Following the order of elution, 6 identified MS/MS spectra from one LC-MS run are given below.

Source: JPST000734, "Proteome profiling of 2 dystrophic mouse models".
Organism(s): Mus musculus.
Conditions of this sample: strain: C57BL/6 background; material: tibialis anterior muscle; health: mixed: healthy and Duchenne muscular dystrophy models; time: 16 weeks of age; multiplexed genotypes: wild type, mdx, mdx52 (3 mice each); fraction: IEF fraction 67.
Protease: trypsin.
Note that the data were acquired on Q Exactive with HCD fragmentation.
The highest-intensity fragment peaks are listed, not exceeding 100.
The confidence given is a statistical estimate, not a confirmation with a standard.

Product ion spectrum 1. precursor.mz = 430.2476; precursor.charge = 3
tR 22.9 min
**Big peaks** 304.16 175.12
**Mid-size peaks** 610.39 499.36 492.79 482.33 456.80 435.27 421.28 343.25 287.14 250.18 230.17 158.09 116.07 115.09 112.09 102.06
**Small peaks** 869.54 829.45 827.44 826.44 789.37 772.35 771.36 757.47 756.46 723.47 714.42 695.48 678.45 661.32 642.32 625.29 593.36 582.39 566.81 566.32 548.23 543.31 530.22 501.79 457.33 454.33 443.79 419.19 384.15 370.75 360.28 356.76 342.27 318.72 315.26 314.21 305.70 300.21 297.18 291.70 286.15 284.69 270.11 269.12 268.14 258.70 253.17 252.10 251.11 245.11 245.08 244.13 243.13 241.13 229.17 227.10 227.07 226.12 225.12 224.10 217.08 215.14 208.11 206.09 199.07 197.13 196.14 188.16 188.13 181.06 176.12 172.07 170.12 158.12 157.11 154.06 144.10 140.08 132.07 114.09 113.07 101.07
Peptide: [TMT6plex]-LRQLEDER at M+1
Estimated probability: 99%
Molecular formula: C51[13C]4H95N16[15N]O18
Calculated monoisotopic mass: 1286.7146 Da
Fragment matches:
mz,ion
175.12,y1+
304.16,y2+
419.19,y3+
548.23,y4+
661.32,y5+
789.37,y6+
343.25,b1+
499.36,b2+
250.18,b2++
314.21,b3++
370.75,b4++
869.54,b5+
435.27,b5++
492.79,b6++
157.11,y1-H2O+
158.09,y1-NH3+
286.15,y2-H2O+
287.14,y2-NH3+
530.22,y4-H2O+
771.36,y6-H2O+
772.35,y6-NH3+
482.33,b2-NH3+
610.39,b3-NH3+
305.70,b3-NH3++
723.47,b4-NH3+
315.26,a1+
215.14,int LE-CO
217.08,int ED-CO
225.12,int LE-H2O
227.07,int ED-H2O
243.13,int LE
245.08,int ED
101.07,immonium Q
102.06,immonium E
112.09,immonium R-NH3
230.17,intact tag

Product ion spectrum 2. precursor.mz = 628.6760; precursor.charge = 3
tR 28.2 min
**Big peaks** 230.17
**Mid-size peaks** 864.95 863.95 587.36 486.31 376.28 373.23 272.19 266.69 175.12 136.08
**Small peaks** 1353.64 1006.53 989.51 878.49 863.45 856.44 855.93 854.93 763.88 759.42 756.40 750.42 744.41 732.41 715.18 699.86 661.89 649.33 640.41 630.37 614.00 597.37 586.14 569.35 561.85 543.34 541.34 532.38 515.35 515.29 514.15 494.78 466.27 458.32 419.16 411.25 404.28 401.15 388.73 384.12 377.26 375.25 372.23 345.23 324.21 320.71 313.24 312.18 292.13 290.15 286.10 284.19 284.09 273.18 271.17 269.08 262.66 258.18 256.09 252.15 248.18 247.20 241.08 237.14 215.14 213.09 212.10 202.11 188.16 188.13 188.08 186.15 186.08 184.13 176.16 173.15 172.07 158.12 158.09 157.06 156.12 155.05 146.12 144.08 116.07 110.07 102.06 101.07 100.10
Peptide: [TMT6plex]-E[Methyl]LTYQSE[Methyl]EDRK[TMT6plex]
Estimated probability: 85%
Molecular formula: C76[13C]8H136N18[15N]2O28
Calculated monoisotopic mass: 1883.0042 Da
Error: +1.0 ppm
Fragment matches:
mz,ion
376.28,y1+
532.38,y2+
266.69,y2++
324.21,y3++
388.73,y4++
1006.53,y6+
649.33,y8++
699.86,y9++
756.40,y10++
373.23,b1+
486.31,b2+
587.36,b3+
750.42,b4+
878.49,b5+
515.35,y2-NH3+
258.18,y2-NH3++
630.37,y3-NH3+
759.42,y4-NH3+
989.51,y6-NH3+
569.35,b3-H2O+
732.41,b4-H2O+
345.23,a1+
458.32,a2+
101.07,immonium Q
102.06,immonium E
136.08,immonium Y
230.17,intact tag

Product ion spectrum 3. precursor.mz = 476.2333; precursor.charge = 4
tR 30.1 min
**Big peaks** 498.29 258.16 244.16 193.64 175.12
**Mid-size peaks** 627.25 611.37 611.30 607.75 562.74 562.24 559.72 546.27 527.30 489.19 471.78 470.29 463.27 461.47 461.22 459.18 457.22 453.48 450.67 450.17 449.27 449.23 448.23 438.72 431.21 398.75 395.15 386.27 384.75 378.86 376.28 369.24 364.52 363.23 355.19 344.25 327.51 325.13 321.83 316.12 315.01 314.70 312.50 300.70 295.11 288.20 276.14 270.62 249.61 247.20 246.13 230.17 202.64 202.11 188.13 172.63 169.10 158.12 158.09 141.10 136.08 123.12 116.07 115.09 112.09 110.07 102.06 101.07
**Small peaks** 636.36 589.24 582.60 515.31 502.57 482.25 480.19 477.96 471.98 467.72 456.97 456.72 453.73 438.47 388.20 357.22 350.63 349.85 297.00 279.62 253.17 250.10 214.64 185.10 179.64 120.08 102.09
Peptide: [TMT6plex]-RELPAEQAEYC[Carbamidomethyl]IR, carrying a calcium ion in place of two protons (+37.947 Da) at an undetermined site
Estimated probability: 90%
Fragment matches:
mz,ion
175.12,y1+
288.20,y2+
448.23,y3+
611.30,y4+
489.19,y7++
589.24,y9++
386.27,b1+
193.64,b1++
515.31,b2+
258.16,b2++
314.70,b3++
363.23,b4++
398.75,b5++
463.27,b6++
527.30,b7++
158.09,y1-NH3+
431.21,y3-NH3+
480.19,y7-H2O++
498.29,b2-NH3+
611.37,b3-NH3+
471.98,precursor-NH3++++
101.07,immonium Q
102.06,immonium E
112.09,immonium R-NH3
136.08,immonium Y
230.17,intact tag

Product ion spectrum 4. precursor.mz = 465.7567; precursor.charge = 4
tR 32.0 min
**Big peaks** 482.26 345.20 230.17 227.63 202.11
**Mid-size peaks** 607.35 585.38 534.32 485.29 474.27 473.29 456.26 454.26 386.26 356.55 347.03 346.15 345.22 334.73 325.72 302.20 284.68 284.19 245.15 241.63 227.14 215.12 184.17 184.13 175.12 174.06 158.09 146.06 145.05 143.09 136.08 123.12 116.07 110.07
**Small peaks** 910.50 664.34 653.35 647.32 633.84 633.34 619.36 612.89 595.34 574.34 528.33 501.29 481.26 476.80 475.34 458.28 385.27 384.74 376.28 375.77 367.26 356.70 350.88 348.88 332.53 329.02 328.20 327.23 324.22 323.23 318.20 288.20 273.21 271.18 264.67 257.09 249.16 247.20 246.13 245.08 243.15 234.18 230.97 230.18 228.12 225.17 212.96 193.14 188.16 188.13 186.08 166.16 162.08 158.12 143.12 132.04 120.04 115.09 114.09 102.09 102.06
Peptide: [TMT6plex]-DHIK[TMT6plex]DEW[Trp->Kynurenin]EGLR
Estimated probability: 90%
Molecular formula: C76[13C]8H132N20[15N]2O25
Calculated monoisotopic mass: 1858.9943 Da
Error: +1.8 ppm
Fragment matches:
mz,ion
175.12,y1+
288.20,y2+
345.22,y3+
474.27,y4+
664.34,y5+
633.34,y8++
345.20,b1+
482.26,b2+
241.63,b2++
595.34,b3+
476.80,b4++
318.20,b4+++
534.32,b5++
356.55,b5+++
158.09,y1-NH3+
271.18,y2-NH3+
328.20,y3-NH3+
456.26,y4-H2O+
647.32,y5-NH3+
454.26,a2+
102.06,immonium E
110.07,immonium H
230.17,intact tag
633.84,y8++ isotope

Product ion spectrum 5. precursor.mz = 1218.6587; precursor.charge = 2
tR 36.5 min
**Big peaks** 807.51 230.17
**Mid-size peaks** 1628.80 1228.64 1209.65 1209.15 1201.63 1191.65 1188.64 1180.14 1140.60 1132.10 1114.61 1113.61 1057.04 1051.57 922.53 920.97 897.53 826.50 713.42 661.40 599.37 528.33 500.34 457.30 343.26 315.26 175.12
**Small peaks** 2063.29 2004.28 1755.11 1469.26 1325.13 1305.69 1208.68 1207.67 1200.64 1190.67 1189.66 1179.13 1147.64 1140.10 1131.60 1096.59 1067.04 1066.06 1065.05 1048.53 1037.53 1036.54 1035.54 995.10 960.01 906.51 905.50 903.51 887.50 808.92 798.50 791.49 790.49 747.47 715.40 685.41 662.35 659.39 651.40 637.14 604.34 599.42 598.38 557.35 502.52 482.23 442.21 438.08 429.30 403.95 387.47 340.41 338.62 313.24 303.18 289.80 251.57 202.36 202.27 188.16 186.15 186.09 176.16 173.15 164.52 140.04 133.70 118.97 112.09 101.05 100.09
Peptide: [TMT6plex]-INAANIATDDERDK[TMT6plex]FAGR at M+1
Estimated probability: 98%
Molecular formula: C98[13C]8H173N29[15N]2O34
Calculated monoisotopic mass: 2434.2970 Da
Fragment matches:
mz,ion
175.12,y1+
303.18,y3+
807.51,y5+
922.53,y6+
1207.67,y8+
343.26,b1+
457.30,b2+
528.33,b3+
599.37,b4+
713.42,b5+
826.50,b6+
897.53,b7+
1113.61,b9+
1228.64,b10+
1628.80,b13+
790.49,y5-NH3+
905.50,y6-NH3+
1189.66,y8-H2O+
1305.69,y9-NH3+
1096.59,b9-NH3+
315.26,a1+
429.30,a2+
500.34,a3+
798.50,a6+
1200.64,a10+
1209.15,precursor-H2O++
1209.65,precursor-NH3++
186.09,int NA
112.09,immonium R-NH3
230.17,intact tag
791.49,y5-NH3+ isotope
906.51,y6-NH3+ isotope
1114.61,b9+ isotope
1190.67,y8-H2O+ isotope
1201.63,a10+ isotope
1208.68,y8+ isotope

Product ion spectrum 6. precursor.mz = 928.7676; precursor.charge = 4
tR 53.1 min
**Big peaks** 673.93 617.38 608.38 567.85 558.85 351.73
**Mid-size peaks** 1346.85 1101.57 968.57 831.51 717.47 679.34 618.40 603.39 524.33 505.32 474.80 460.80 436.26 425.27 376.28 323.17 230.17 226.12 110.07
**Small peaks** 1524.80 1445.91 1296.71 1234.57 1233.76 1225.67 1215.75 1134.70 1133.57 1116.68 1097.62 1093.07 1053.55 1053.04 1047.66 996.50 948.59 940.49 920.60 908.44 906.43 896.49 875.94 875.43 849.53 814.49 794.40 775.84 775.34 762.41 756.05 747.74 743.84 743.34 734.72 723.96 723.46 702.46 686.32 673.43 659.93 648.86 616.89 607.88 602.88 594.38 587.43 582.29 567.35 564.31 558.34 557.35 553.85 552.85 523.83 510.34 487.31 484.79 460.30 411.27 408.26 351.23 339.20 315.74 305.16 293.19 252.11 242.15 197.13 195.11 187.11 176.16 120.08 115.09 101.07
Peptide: [TMT6plex]-K[TMT6plex]DFVVSVLVPPQIQDSGM[Oxidation]AQEHNVLEK[TMT6plex] at M+1
Estimated probability: 95%
Molecular formula: C157[13C]12H275N38[15N]3O49S
Calculated monoisotopic mass: 3710.0322 Da
Fragment matches:
mz,ion
376.28,y1+
505.32,y2+
618.40,y3+
717.47,y4+
831.51,y5+
968.57,y6+
484.79,y6++
1097.62,y7+
1225.67,y8+
1296.71,y9+
648.86,y9++
794.40,y12++
1133.57,y18++
756.05,y18+++
587.43,b1+
702.46,b2+
351.73,b2++
849.53,b3+
425.27,b3++
948.59,b4+
474.80,b4++
1047.66,b5+
524.33,b5++
1134.70,b6+
567.85,b6++
1233.76,b7+
617.38,b7++
1346.85,b8+
673.93,b8++
1445.91,b9+
723.46,b9++
487.31,y2-H2O+
814.49,y5-NH3+
762.41,y12-CH4SO++
1101.57,y18-CH4SO++
1116.68,b6-H2O+
558.85,b6-H2O++
1215.75,b7-H2O+
608.38,b7-H2O++
920.60,a4+
187.11,int VS
195.11,int PP
197.13,int VP
226.12,int PQ
242.15,int QI
252.11,int HN
323.17,int PPQ
339.20,int PQI
436.26,int PPQI
564.31,int PPQIQ
582.29,int PQIQD
679.34,int PPQIQD
101.07,immonium Q
110.07,immonium H
120.08,immonium F
230.17,intact tag
723.96,b9++ isotope